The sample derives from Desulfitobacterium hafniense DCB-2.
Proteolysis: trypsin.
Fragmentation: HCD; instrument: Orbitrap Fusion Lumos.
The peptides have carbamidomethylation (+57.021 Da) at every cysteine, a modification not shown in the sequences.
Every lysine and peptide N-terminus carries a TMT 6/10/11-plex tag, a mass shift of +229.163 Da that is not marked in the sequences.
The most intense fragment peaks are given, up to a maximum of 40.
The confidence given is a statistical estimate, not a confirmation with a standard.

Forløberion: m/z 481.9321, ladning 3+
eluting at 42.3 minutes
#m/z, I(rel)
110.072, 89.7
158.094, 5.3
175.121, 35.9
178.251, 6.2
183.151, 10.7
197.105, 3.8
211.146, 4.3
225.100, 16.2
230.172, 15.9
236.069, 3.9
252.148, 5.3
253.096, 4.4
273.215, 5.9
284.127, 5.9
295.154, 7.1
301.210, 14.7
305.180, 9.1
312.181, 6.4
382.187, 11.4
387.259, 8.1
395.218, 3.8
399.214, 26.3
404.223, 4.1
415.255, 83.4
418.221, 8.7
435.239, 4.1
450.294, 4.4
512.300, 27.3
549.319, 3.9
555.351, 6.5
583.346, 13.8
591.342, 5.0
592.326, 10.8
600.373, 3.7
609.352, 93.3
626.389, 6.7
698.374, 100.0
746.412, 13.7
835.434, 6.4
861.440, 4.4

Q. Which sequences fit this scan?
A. ANPADHPLSHR - 0.99

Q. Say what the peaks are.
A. 110.072 (immonium H) | 158.094 (y1-NH3) | 175.121 (y1) | 183.151 (int(PL-CO)) | 197.105 (int(SH-CO)) | 211.146 (int(PL)) | 225.100 (int(SH)) | 230.172 (cleaved tag) | 253.096 (int(DH)) | 273.215 (a1) | 284.127 (int(PAD)) | 295.154 (y2-NH3) | 301.210 (b1) | 305.180 (y5 2+) | 312.181 (y2) | 382.187 (y3-NH3) | 387.259 (a2) | 399.214 (y3) | 415.255 (b2) | 418.221 (b6 2+) | 435.239 (int(HPLS)) | 555.351 (a4) | 583.346 (b4) | 591.342 (y5-H2O) | 592.326 (y5-NH3) | 609.352 (y5) | 698.374 (b5) | 746.412 (y6) | 835.434 (b6) | 861.440 (y7)

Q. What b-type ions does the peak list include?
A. b1, b2, b4, b5 and b6.

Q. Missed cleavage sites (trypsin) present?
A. Missed sites: 0.

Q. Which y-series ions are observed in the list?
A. y1, y2, y3, y5, y6 and y7.

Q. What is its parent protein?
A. Ni/Fe-hydrogenase, b-type cytochrome subunit (Dhaf_2741, B8FWF5), residues 2 to 12.